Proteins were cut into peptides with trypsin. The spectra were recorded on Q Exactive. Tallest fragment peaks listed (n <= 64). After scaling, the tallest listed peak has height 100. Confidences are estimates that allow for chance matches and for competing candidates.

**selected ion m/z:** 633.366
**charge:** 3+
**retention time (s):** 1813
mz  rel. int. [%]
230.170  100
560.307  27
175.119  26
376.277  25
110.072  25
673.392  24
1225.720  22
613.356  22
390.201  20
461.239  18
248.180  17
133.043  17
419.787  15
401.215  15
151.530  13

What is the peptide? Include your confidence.
[TMT6plex]-C[Carbamidomethyl]AVLPEIQK[TMT6plex]PER
ID confidence: secure

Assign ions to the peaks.
175.119 (y(1)) | 401.215 (y(3)) | 1225.720 (y(8)) | 613.356 (y(8)^2+) | 390.201 (b(1)) | 461.239 (b(2)) | 560.307 (b(3)) | 673.392 (b(4)) | 133.043 (C(cam) immonium) | 230.170 (intact tag)